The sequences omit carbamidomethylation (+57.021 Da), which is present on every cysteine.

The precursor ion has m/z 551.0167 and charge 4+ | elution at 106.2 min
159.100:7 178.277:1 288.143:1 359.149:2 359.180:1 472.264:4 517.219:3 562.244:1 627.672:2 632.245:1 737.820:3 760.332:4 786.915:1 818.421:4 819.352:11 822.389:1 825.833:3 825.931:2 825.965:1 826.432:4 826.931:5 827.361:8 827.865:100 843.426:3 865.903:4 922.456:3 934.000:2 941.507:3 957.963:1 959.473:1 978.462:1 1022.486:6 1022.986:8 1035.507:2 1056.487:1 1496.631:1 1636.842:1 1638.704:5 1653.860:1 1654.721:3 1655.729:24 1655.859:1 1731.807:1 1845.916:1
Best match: HM[Oxidation]GASDHYVLPGMTLSLAER - 90%
Modifications: oxidation on M2
Chemical formula: C94H149N27O30S2
Monoisotopic mass: 2200.0405 Da
Error: -1.3 ppm
Backbone bonds with an ion: 8 of 19
Peak identities: 1022.986 -> c19++ iso1, 159.100 -> z1, 1022.486 -> c19++, 865.903 -> c16++, 472.264 -> z4, 517.219 -> c5, 843.426 -> z15++, 359.149 -> c3, 822.389 -> c15++, 957.963 -> c18++, 359.180 -> z3, 288.143 -> z2, 632.245 -> c6

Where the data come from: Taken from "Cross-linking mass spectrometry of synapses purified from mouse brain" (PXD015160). This one is from Mus musculus. Synaptosomes cross-linked with 1 mM DSSO, urea denaturation, DTT/iodoacetamide, Lys-C and trypsin digestion, C18 desalting, SCX fractionation; C18 reversed-phase LC, Orbitrap Fusion CID-MS2-MS3-ETD-MS2. Recorded for this sample: material: hippocampal synaptosomes; treatment: DSSO cross-linking. Enzyme used for proteolysis: trypsin. Instrument: LTQ Orbitrap, ETD.